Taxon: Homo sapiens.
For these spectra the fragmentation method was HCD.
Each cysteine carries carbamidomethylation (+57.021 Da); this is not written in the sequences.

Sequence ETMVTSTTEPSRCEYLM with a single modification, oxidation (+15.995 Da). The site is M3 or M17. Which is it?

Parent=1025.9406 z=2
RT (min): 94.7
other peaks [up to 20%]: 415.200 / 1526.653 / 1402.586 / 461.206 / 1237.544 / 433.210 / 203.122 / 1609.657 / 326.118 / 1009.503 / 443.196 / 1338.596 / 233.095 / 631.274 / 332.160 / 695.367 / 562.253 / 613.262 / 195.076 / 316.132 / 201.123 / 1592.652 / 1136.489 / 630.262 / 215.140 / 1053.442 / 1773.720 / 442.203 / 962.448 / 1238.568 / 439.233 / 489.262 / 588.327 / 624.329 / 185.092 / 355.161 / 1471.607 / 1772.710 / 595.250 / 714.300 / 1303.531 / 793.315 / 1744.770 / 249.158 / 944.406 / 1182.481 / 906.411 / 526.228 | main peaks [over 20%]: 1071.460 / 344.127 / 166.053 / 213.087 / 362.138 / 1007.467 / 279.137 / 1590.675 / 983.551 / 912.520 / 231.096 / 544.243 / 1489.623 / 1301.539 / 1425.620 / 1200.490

Modified at M17: ETMVTSTTEPSRCEYLM(ox). Putting the modification on M17 matches y1 at 166.053, b3 at 362.138 and y8 at 1071.460; putting it on M3 does not.

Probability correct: 99%
Matched peaks: 1071.460 y8, 344.127 b3-H2O, 166.053 y1, 213.087 b2-H2O, 362.138 b3, 279.137 y2, 1590.675 y13, 231.096 b2, 544.243 b5-H2O, 1489.623 y12, 1301.539 y10, 1425.620 y12-CH4SO, 1200.490 y9, 1402.586 y11, 461.206 b4, 1237.544 y10-CH4SO, 433.210 a4, 1609.657 b14, 443.196 b4-H2O, 1338.596 y11-CH4SO, 233.095 internal TM, 631.274 b6-H2O, 562.253 b5, 201.123 internal VT, 1592.652 b14-NH3, 630.262 internal PSRCE, 215.140 y2-CH4SO, 1053.442 y8-H2O, 442.203 y3, 185.092 internal PS, 1471.607 y12-H2O, 1182.481 y9-H2O